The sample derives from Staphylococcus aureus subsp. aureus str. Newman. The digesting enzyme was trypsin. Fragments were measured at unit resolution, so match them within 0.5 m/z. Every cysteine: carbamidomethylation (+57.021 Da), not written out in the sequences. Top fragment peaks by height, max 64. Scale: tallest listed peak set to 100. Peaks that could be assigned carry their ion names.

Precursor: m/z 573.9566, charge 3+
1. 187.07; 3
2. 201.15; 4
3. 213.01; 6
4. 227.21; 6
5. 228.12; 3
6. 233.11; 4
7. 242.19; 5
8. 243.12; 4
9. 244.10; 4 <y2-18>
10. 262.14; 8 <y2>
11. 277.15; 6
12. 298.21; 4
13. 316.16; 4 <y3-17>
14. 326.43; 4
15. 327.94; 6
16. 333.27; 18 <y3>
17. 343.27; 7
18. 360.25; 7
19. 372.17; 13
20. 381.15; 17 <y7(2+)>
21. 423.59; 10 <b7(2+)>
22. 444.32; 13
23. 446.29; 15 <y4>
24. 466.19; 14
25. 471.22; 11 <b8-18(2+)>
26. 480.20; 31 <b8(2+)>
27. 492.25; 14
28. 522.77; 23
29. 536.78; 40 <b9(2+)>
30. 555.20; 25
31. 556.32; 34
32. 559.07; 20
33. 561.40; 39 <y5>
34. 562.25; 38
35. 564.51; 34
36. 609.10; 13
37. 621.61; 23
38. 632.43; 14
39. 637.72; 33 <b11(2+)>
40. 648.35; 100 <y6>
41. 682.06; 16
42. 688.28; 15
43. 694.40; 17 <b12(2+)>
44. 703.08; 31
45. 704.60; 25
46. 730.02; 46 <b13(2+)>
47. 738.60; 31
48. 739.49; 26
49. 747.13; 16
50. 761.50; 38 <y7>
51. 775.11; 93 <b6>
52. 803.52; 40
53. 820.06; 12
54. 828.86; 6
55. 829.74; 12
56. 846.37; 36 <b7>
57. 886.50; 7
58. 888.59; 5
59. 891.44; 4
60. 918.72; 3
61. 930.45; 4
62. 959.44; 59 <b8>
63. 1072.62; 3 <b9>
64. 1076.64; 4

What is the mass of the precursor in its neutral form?
Result 1718.848 Da; calc: (m/z − 1.00728) × 3.

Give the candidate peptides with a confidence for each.
1. WTKEDDAILSDLASR: firm, 99%

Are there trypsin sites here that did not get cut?
n = 1; after K3.

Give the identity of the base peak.
It is y6 at m/z 648.35: the last 6 residues (SDLASR), charge 1+.

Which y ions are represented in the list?
y2, y3, y4, y5, y6 and y7.

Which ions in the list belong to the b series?
b6, b7, b8, b9, b11, b12 and b13.